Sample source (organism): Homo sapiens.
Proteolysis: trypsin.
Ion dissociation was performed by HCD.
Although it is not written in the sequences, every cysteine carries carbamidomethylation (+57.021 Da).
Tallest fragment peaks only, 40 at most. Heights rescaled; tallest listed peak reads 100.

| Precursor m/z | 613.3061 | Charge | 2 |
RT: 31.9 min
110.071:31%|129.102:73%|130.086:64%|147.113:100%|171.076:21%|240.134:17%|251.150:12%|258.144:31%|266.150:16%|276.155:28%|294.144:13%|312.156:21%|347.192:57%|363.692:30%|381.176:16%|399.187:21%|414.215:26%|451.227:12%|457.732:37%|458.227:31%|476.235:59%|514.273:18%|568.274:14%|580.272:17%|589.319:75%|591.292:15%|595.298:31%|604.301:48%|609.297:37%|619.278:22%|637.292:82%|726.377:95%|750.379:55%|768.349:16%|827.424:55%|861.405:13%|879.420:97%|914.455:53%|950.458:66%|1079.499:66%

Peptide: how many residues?
It contains 11 residues.

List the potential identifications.
(-17.03)-QSLSTHLEAEK (confident, 99%)

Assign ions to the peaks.
110.071 -> Imm-H, 129.102 -> y1-18, 130.086 -> y1-17, 147.113 -> y1, 171.076 -> a2, 251.150 -> internal HL, 258.144 -> y2-18, 276.155 -> y2, 294.144 -> b3-18, 312.156 -> b3, 347.192 -> y3, 363.692 -> y6^2+, 381.176 -> b4-18, 399.187 -> b4, 414.215 -> y7^2+, 451.227 -> internal HLEA, 457.732 -> y8^2+, 458.227 -> y4-18, 476.235 -> y4, 514.273 -> y9^2+, 589.319 -> y5, 604.301 -> parent-18^2+, 609.297 -> a6, 619.278 -> b6-18, 637.292 -> b6, 726.377 -> y6, 750.379 -> b7, 827.424 -> y7, 861.405 -> b8-18, 879.420 -> b8, 914.455 -> y8, 950.458 -> b9, 1079.499 -> b10

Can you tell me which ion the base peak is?
m/z 147.113, ion y1, the last residue (K), charge 1+.

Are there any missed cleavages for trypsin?
There are none.